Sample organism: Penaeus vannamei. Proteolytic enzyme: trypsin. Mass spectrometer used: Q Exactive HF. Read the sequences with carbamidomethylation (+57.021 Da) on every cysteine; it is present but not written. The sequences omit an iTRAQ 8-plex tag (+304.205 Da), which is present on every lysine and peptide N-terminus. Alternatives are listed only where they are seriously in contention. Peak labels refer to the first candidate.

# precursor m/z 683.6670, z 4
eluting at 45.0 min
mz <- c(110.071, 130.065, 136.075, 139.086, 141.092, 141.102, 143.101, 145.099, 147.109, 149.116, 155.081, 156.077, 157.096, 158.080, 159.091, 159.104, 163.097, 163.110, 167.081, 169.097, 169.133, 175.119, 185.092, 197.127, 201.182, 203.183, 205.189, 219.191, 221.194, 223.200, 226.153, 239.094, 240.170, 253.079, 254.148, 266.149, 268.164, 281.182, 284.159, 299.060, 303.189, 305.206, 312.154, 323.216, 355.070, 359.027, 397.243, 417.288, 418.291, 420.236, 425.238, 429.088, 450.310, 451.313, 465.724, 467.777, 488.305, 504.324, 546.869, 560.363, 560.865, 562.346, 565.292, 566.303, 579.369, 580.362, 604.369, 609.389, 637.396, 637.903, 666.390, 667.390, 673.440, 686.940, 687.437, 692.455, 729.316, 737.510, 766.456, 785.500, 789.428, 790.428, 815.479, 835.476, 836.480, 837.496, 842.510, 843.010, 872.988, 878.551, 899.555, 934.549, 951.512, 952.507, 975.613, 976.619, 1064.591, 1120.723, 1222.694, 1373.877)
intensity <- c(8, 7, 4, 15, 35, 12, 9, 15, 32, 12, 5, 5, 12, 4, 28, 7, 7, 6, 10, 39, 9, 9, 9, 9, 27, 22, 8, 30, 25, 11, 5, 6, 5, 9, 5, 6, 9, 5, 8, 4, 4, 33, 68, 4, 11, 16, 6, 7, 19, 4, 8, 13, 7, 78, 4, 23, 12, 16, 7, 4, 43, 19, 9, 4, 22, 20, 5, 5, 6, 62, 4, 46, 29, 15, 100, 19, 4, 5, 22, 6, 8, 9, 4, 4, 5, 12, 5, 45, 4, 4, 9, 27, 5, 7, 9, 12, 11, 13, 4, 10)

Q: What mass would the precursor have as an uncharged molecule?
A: That works out to 2730.639 Da: (m/z − 1.00728) × 4.

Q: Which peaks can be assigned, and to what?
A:
y1 +K: 451.313
y2 +E: 580.362
y3 +S: 667.390
y4 +V: 766.456
y5 +A: 837.496
y6 +P: 934.549
y6++: 467.777
b1 +K: 737.510
b4++ +GVN: 504.324
b5 +L: 1120.723
b5++: 560.865
b6++ +P: 609.389
b7++ +G: 637.903
b8 +V: 1373.877
b8++: 687.437
b10++ +PV: 785.500
b11++ +D: 843.010
b12++ +L: 899.555
y2-H2O: 562.346
internal-PGV: 254.148
internal-LPG: 268.164
internal-PVD: 312.154
internal-PVDL: 425.238
internal-PGVPVD: 565.292

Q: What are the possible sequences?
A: KGVNLPGVPVDLPAVSEK (secure, 99%)

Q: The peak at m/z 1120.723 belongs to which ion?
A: m/z 1120.723 is labelled b5, which refers to the first 5 residues (KGVNL), charge 1+.

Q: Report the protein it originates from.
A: Pyruvate kinase (B6RHH5), residues 198 to 215 (shared; other genes: 4).